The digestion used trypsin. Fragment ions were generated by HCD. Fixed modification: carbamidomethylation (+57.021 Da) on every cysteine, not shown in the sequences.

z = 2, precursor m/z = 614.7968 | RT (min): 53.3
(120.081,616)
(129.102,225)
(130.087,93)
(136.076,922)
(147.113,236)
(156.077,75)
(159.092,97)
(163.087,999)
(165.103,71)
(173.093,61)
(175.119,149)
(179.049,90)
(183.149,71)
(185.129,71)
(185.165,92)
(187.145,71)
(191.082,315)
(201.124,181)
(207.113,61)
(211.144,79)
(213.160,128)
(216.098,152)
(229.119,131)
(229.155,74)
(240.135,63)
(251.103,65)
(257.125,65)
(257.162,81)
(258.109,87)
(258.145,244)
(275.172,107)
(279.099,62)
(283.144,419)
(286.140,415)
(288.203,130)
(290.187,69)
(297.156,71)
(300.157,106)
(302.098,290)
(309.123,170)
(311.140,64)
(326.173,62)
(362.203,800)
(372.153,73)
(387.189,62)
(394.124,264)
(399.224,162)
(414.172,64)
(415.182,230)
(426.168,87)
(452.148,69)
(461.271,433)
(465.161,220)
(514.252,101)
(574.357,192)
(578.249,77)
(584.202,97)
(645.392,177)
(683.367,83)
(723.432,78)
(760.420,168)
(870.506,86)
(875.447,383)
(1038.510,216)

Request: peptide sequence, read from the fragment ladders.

The neutral mass of the precursor (m/z 614.7968, 2+) is 1227.579 Da.

Start at 19.018 (water plus a proton) and follow the y series from the C-terminus:
y1 147.113: +128.095 = K
y2 275.172: +128.059 = Q
y3 362.203: +87.031 = S
y4 461.271: +99.068 = V
y5 574.357: +113.086 = L/I
y6 645.392: +71.035 = A
y7 760.420: +115.028 = D
y8 875.447: +115.027 = D
y9 1038.510: +163.063 = Y
The gap from the last y ion to the whole peptide (MH+) is 190.08, which corresponds to F with the terminal +43.01

In the b series, reading runs from the N-terminus and begins at a proton (1.007):
b1 191.082: +190.075 = F with the terminal +43.01
b ion 584.202: +393.120 = an open gap

So the match is (carb)-FYDDAIVSQK, and its mass works out to 1227.577 Da. The mass differences alone cannot distinguish L from I.

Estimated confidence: high, 99%
Fragment annotation:
immonium F	120.081
y1-H2O+	129.102
y1-NH3+	130.087
immonium Y	136.076
y1+	147.113
a1+	163.087
int. AI	185.129
int. IV-CO	185.165
b1+	191.082
int. IV	213.160
int. SQ	216.098
int. YD-CO	251.103
y2-H2O+	257.162
y2-NH3+	258.145
y2+	275.172
int. YD	279.099
int. DAI	300.157
int. DDA	302.098
y3+	362.203
int. YDD	394.124
int. DAIV	399.224
int. DDAI	415.182
y4+	461.271
int. YDDA	465.161
y5+	574.357
b4+	584.202
y6+	645.392
y7+	760.420
y8+	875.447
y9+	1038.510